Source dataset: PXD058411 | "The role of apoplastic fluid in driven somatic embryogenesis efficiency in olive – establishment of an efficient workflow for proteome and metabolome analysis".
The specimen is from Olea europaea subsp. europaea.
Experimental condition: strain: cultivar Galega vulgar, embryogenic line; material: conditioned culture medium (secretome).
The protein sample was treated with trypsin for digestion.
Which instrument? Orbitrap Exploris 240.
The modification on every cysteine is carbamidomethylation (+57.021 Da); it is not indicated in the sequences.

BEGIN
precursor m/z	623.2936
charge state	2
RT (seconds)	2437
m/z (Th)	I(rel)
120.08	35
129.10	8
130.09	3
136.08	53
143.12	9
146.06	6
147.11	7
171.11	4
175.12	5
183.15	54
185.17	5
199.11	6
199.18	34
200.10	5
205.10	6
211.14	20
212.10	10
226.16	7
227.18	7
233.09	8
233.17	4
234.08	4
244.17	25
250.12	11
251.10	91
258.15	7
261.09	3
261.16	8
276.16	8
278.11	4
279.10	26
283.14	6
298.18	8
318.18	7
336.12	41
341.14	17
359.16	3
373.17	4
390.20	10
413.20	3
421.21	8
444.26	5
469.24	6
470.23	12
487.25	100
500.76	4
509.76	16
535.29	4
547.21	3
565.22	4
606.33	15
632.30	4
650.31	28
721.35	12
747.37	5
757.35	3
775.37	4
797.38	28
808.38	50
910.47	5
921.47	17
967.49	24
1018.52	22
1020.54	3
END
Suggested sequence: N(+0.98)YGLFYPNEK, very high
Elemental formula: C59H80N12O18
Theoretical neutral mass: 1244.5714 Da
Mass error: +1.0 ppm
Matched intensity: 58%
Bond coverage: 8 of 9
Observed mass: 1244.573 Da
Residues whose order the peaks leave open: N1-Y2
Ions assigned: y4 = 487.25, a2 = 251.10, immonium Y = 136.08, b3 = 336.12, immonium F = 120.08, y6 = 797.38, y5 = 650.31, b2 = 279.10, y8 = 967.49, int. PNE = 341.14, y4-NH3 = 470.23, y3 = 390.20, int. PN = 212.10, int. GL-CO = 143.12, y2 = 276.16, y1-H2O = 129.10, int. LF = 261.16, y1 = 147.11, int. GLF = 318.18, y2-H2O = 258.15, y4-H2O = 469.24, y7 = 910.47, y5-H2O = 632.30, y3-NH3 = 373.17, int. GL = 171.11, int. LF-CO = 233.17, y1-NH3 = 130.09, b2-H2O = 261.09